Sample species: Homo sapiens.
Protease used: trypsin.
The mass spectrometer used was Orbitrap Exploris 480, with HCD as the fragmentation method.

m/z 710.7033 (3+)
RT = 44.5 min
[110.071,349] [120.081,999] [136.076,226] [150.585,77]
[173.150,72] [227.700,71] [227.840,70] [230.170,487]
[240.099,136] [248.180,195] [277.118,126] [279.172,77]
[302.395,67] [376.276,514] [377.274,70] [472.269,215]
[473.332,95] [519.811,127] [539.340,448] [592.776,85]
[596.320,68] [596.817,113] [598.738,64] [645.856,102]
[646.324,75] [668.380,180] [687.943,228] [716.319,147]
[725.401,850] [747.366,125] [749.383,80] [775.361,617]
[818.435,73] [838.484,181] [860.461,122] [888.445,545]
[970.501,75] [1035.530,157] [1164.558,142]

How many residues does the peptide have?
Residue count: 13.

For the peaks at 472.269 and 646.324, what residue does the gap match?
The distance between the peaks is 174.055, which fits the residue mass of cysteine (C) with propionamide, 174.046.

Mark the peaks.
imm F (120.081); imm Y (136.076); tag ion (230.170); internal FE (277.118); y1 (376.276); b2 (472.269); y2 (539.340); b3 (646.324); y3 (668.380); y4 (725.401); a4 (747.366); b4 (775.361); y5 (838.484); b5 (888.445); b6 (1035.530); b7 (1164.558)

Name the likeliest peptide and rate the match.
(tmt)-QNC(pam)ELFEQLGEYK(tmt)
Confidence: very likely
Competing matches: none found

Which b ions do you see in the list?
b2, b3, b4, b5, b6 and b7.

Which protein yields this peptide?
Albumin (ALB, P02768), residues 414 to 426.